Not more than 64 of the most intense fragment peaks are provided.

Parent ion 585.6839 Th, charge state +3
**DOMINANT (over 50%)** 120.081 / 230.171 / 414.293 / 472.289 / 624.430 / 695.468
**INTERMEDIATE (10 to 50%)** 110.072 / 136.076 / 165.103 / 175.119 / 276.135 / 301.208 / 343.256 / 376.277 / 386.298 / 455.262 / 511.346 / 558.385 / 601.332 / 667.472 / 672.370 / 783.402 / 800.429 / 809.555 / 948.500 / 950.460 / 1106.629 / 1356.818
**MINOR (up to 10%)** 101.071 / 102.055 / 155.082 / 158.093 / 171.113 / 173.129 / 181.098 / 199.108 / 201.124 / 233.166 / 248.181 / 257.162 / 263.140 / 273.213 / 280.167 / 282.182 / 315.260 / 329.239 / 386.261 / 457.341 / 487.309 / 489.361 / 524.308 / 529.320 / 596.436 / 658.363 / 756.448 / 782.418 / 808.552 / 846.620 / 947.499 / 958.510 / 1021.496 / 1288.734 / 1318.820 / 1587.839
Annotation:
m/z 101.071: imm. Q
m/z 102.055: imm. E
m/z 120.081: imm. F
m/z 158.093: y1-NH3
m/z 171.113: PT-CO internal
m/z 173.129: TV-CO internal
m/z 175.119: y1
m/z 181.098: PT-H2O internal
m/z 199.108: PT internal
m/z 201.124: TV internal
m/z 230.171: intact tag
m/z 257.162: y2-NH3
m/z 273.213: a1
m/z 276.135: FQ internal
m/z 282.182: PLA internal
m/z 301.208: b1
m/z 386.298: a2
m/z 414.293: b2
m/z 455.262: y4-NH3
m/z 472.289: y4
m/z 511.346: b3
m/z 596.436: a4
m/z 601.332: y5
m/z 624.430: b4
m/z 667.472: a5
m/z 672.370: y6
m/z 695.468: b5
m/z 782.418: y7-H2O
m/z 783.402: y7-NH3
m/z 800.429: y7
m/z 808.552: b6
m/z 947.499: y8
Ranking:
* [TMT6plex]-AIPLAIFQAEPTVR	0.99
Calculated monoisotopic mass: 1754.0293 Da
Intensity explained: 73%
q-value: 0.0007

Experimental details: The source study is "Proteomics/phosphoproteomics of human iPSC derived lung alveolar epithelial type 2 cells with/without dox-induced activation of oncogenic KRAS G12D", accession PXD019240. Organism(s): Homo sapiens. Conditions of this sample: strain: iPSC line with NKX2-1 GFP and SFTPC tdTomato reporters; material: iPSC-derived alveolar epithelial type 2 cells; genotype: doxycycline-inducible KRAS G12D in AAVS1; extract: whole proteome; tmt mix: doxycycline vs vehicle. Protease used: trypsin. Recorded on Q Exactive HF-X. Fragments with a clear isotope pattern were recalculated as singly charged ions.